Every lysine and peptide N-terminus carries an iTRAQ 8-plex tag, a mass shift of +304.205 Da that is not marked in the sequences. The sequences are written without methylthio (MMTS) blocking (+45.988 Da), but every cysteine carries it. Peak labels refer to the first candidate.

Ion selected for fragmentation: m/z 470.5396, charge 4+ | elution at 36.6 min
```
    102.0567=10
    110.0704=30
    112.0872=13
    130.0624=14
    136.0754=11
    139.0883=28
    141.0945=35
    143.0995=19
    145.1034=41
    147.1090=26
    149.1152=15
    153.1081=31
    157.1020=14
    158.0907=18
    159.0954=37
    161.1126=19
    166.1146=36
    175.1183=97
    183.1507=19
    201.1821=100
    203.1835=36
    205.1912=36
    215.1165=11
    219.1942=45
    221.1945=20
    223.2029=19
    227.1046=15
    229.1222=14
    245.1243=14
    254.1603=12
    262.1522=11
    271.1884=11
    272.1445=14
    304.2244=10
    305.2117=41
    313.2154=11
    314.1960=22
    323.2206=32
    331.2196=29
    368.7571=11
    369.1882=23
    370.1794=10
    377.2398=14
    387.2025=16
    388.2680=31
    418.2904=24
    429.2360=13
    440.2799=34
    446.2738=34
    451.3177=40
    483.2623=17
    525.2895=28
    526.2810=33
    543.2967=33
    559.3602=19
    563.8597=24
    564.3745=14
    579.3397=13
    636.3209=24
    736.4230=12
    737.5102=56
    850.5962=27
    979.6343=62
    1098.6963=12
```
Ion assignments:
175.1183 y1 +R
331.2196 y2 +R
166.1146 y2++
543.2967 y4 +PD
737.5102 b1 +K
850.5962 b2 +I
979.6343 b3 +E
563.8597 b4++ +F
158.0907 y1-NH3
314.1960 y2-NH3
215.1165 y3-NH3++
525.2895 y4-H2O
369.1882 int PDR
112.0872 R-NH3 immonium
305.2117 whole tag
First choice: KIEFPLPDRR, 99%
Mods: only the fixed ones | Calculated mass: 1878.1301 Da | Error: -0.4 ppm | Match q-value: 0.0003 | Species: Homo sapiens

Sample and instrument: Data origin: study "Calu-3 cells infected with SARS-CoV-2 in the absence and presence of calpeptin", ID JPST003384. Biological source: Homo sapiens. The sample: strain: Calu-3; material: cells. Enzymatic digestion was performed using trypsin. Instrument | TripleTOF 5600.